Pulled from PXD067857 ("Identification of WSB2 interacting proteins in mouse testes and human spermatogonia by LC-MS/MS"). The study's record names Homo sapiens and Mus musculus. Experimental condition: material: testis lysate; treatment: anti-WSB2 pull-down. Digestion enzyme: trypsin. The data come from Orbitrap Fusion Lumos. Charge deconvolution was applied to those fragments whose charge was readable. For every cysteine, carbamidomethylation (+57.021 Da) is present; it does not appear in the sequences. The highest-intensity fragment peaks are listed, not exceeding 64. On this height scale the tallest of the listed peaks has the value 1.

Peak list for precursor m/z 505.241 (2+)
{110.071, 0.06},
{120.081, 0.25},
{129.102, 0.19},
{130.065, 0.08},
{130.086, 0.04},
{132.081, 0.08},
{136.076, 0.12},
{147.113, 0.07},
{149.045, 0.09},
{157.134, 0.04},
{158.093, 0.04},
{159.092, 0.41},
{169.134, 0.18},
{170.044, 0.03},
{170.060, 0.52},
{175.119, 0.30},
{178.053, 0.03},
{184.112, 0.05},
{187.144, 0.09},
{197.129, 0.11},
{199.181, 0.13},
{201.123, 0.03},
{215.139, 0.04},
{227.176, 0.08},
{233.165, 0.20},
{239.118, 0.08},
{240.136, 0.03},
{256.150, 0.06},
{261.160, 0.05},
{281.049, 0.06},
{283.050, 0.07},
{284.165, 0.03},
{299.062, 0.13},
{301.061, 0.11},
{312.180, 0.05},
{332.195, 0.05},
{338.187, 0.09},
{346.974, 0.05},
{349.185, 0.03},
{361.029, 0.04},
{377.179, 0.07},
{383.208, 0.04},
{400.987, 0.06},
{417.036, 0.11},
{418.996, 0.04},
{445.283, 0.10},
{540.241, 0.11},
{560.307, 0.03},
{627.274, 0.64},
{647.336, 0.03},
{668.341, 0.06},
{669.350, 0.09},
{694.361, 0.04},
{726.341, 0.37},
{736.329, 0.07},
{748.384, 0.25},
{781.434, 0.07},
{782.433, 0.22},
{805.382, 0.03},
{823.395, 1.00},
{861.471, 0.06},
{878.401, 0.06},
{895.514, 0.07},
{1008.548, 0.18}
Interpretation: WPVSYSDR
Chance of being right: 99%
Modifications: none
Bond coverage: 6 of 7
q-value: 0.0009
Protein match: F-box only protein 30 (Fbxo30, Q8BJL1)
Organism: Mus musculus
Stretches of unproven order: S6-D7
Annotated peaks: [(175.119, "y1"), (377.179, "y3"), (540.241, "y4"), (627.274, "y5"), (726.341, "y6"), (823.395, "y7"), (383.208, "b3"), (158.093, "y1-NH3"), (805.382, "y7-H2O"), (136.076, "imm. Y"), (159.092, "imm. W")]